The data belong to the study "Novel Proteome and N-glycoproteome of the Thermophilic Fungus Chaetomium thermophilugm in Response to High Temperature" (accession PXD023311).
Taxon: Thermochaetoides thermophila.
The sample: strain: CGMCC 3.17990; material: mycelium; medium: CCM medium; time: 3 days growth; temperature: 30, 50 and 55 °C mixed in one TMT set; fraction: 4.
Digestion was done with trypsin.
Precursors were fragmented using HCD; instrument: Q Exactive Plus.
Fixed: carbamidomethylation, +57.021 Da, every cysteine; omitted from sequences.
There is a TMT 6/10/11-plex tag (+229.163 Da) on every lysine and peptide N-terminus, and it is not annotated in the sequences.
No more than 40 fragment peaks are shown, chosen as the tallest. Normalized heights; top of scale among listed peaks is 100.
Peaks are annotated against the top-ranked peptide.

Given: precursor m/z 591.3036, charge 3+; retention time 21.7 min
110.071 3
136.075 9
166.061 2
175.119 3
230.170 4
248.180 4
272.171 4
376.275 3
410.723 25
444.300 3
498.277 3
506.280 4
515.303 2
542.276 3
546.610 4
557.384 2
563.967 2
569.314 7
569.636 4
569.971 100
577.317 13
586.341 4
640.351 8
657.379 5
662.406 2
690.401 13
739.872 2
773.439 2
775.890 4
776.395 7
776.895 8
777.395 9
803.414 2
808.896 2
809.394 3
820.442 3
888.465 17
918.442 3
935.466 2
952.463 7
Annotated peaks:
Imm-Y 136.075
y(1) 175.119
intact tag 230.170
y(2) 272.171
y(7) 2+ 410.723
y(4)-NH3 498.277
b(2) 506.280
y(4) 515.303
y(5)-NH3 569.314
p-CH4SO 3+ 569.971
b(3) 577.317
y(5) 586.341
y(6)-NH3 640.351
y(6) 657.379
a(4) 662.406
b(4) 690.401
b(5)-CH4SO 773.439
y(7)-NH3 803.414
y(7) 820.442
b(6)-CH4SO 888.465
y(8)-NH3 918.442
y(8) 935.466
b(6) 952.463
Ranked matches:
- FEALM(+15.99)DYAASRPR: high, 99%
Molecular formula: C75[13C]4H123N20[15N]O23S
Calculated monoisotopic mass: 1770.8926 Da
Cleavages seen: 10 of 12
Neutral mass: 1770.889 Da
Stretches of unproven order: F1-E2, S10-R11